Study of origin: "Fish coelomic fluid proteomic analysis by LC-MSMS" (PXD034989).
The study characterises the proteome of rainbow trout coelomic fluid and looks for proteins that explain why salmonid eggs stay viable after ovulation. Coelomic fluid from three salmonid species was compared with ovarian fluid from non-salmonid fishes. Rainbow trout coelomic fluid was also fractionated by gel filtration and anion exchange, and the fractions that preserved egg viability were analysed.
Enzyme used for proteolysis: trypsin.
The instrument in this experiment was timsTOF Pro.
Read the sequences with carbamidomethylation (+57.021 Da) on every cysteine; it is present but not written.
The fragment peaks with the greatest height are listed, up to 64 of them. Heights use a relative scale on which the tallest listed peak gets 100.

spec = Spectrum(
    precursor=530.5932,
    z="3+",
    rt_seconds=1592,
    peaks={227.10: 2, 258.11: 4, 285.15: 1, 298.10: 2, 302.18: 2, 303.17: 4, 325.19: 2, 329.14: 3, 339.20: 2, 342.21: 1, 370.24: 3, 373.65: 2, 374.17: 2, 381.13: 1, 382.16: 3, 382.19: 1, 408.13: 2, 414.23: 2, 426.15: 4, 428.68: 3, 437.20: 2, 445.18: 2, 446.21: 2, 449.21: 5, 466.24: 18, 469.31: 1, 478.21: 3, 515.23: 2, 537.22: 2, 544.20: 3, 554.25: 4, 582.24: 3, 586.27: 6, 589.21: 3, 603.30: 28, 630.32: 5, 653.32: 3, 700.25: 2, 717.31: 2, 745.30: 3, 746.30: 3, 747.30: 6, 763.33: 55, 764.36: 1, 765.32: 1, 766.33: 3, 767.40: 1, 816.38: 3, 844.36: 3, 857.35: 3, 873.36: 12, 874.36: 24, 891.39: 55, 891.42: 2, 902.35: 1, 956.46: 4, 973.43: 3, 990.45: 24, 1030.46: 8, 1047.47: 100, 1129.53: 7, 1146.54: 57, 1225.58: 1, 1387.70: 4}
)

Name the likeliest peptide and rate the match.
* SDGAVIGVQCHYQR (fairly high, 85%)

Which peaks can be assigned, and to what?
* 285.15 = int(GVQ)
* 298.10 = int(CH)
* 303.17 = y2
* 373.65 = y5-17^2
* 382.16 = y5^2
* 426.15 = int(QCH)
* 445.18 = int(GVQC)
* 449.21 = y3-17
* 466.24 = y3
* 554.25 = b11-17^2
* 586.27 = y4-17
* 603.30 = y4
* 630.32 = y10^2
* 746.30 = y5-17
* 763.33 = y5
* 874.36 = y6-17
* 891.39 = y6
* 973.43 = y7-17
* 990.45 = y7
* 1030.46 = y8-17
* 1047.47 = y8

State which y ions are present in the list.
y2, y3, y4, y5, y6, y7, y8 and y10.

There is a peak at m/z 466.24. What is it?
m/z 466.24 is identified as y3, representing the last 3 residues (YQR), charge 1+.

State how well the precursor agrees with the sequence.
From the calculated m/z, 530.5878, an error of +10.1 ppm follows.